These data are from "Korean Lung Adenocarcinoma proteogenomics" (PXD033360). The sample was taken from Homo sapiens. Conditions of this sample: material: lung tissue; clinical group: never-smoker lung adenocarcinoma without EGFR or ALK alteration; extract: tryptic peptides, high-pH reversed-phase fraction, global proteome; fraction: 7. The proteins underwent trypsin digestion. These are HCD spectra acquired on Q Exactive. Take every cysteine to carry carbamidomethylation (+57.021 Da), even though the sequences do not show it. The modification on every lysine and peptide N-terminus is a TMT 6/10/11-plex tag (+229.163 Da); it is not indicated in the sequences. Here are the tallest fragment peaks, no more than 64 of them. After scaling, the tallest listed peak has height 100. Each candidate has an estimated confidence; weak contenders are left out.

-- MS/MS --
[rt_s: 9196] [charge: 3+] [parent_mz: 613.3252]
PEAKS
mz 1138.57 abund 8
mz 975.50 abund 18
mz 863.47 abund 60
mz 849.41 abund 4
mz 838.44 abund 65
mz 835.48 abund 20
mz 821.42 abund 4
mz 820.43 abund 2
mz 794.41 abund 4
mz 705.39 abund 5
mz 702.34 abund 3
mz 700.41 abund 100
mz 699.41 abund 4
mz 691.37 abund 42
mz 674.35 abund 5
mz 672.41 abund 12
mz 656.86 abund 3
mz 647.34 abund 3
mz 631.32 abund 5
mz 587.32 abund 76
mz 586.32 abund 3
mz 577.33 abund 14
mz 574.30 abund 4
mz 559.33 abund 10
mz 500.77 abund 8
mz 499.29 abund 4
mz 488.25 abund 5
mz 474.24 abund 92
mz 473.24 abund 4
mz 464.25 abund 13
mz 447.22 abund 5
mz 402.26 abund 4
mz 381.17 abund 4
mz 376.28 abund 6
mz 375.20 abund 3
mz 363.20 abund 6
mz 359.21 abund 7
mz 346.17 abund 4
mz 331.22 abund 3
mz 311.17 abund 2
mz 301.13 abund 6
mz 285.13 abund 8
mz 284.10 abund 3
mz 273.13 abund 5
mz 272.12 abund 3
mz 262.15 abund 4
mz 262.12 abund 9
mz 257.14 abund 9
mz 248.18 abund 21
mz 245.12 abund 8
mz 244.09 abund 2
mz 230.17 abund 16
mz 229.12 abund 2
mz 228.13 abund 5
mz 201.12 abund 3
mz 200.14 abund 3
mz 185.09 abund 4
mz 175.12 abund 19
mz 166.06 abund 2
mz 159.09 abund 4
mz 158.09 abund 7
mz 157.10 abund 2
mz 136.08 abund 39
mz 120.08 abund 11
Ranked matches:
1. EDILYHFNLTTSR | 0.99
Monoisotopic mass: 1836.9573 Da
Mass error: -1.9 ppm
Explained intensity: 89%
Bonds covered: 12 of 12
From protein: Uridine phosphorylase 1 (UPP1, Q16831)
Species: Homo sapiens
Precursor neutral mass: 1836.954 Da
Order not fixed by the main ion series: none
Peak annotations: Imm-F at 120.08; Imm-Y at 136.08; y1-NH3 at 158.09; y1 at 175.12; NL-CO internal at 200.14; DI-CO internal at 201.12; NL internal at 228.13; DI internal at 229.12; tag ion at 230.17; y2-NH3 at 245.12; HF-CO internal at 257.14; FN internal at 262.12; y2 at 262.15; YH-CO internal at 273.13; HF internal at 285.13; YH internal at 301.13; a1 at 331.22; y3-NH3 at 346.17; b1 at 359.21; y3 at 363.20; FNL internal at 375.20; y4-NH3 at 447.22; y4 at 464.25; b2 at 474.24; y8²⁺ at 488.25; b6²⁺ at 500.77; a3 at 559.33; b7²⁺ at 574.30; y5 at 577.33; b3 at 587.32; b8²⁺ at 631.32; a4 at 672.41; y6-NH3 at 674.35; y6 at 691.37; b4 at 700.41; y7-H2O at 820.43; y7-NH3 at 821.42; a5 at 835.48; y7 at 838.44; b5 at 863.47; y8 at 975.50; y9 at 1138.57